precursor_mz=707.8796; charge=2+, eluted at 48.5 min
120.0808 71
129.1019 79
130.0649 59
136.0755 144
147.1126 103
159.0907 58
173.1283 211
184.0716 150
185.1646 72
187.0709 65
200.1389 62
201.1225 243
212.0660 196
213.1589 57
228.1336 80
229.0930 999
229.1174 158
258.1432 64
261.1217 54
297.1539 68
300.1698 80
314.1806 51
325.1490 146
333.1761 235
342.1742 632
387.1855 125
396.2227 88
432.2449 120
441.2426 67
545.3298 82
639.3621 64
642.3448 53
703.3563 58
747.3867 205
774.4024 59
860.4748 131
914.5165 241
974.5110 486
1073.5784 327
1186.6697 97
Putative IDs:
#1 DILVEADGAWVVK 90%
Modifications: none
Molecular formula: C65H103N15O20
Monoisotopic mass: 1413.7504 Da
Precursor mass error: -4.0 ppm
Protein: Serine/threonine-protein kinase 38-like (STK38L, Q9Y2H1)
Species: Homo sapiens
Observed mass: 1413.745 Da
Peak annotations: 147.1126 y1 | 774.4024 y7 | 974.5110 y9 | 1073.5784 y10 | 1186.6697 y11 | 229.1174 b2 | 129.1019 y1-H2O | 201.1225 a2 | 159.0907 imm. W

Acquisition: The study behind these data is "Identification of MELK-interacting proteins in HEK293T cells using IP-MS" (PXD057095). The biological material was derived from Homo sapiens. The digestion used trypsin. Fragment spectra were generated by HCD and measured on Q Exactive HF.